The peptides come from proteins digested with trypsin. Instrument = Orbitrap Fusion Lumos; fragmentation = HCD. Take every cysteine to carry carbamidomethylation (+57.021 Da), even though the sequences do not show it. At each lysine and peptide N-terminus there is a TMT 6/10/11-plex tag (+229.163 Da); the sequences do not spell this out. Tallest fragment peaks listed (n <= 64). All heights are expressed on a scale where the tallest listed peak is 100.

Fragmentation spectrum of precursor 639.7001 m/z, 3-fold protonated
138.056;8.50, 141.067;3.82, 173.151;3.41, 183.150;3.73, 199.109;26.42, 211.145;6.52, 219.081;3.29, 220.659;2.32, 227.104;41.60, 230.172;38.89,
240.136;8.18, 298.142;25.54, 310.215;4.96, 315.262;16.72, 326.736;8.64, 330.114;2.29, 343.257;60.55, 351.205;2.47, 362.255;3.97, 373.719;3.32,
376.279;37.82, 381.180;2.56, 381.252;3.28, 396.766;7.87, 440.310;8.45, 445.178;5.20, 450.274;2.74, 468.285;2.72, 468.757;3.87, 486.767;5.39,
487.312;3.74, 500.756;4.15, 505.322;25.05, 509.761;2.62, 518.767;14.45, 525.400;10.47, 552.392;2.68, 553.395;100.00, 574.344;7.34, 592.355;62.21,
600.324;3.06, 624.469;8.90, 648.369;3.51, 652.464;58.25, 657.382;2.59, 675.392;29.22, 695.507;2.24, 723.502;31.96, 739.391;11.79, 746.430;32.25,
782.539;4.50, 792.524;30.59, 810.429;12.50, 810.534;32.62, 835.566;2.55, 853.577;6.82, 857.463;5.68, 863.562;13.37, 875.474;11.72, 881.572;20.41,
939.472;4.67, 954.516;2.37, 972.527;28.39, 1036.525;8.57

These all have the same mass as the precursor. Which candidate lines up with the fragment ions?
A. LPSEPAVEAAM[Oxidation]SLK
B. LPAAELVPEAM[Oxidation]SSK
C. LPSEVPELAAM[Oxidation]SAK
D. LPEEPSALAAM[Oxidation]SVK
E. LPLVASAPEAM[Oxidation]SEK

E

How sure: 0.99
Ion assignments: y1 at 376.28 | y2 at 505.32 | y3 at 592.36 | y4 at 739.39 | y5 at 810.43 | y6 at 939.47 | y7 at 1036.53 | y7 2+ at 518.77 | b1 at 343.26 | b2 at 440.31 | b3 at 553.40 | b4 at 652.46 | b5 at 723.50 | b6 at 810.53 | b7 at 881.57 | y2-H2O at 487.31 | y3-H2O at 574.34 | y4-CH4SO at 675.39 | y5-CH4SO at 746.43 | y6-CH4SO at 875.47 | y7-CH4SO at 972.53 | y7-CH4SO 2+ at 486.77 | y7-H2O 2+ at 509.76 | b6-H2O at 792.52 | b7-H2O at 863.56 | a1 at 315.26 | a3 at 525.40 | a4 at 624.47 | a5 at 695.51 | a6 at 782.54 | a7 at 853.58 | PL-CO internal at 183.15 | PE-CO internal at 199.11 | PL internal at 211.15 | AM[Oxidation] internal at 219.08 | PE internal at 227.10 | APE internal at 298.14 | PLV internal at 310.22 | PLVA internal at 381.25 | PEAM[Oxidation] internal at 445.18 | PLVAS internal at 468.29 | whole tag at 230.17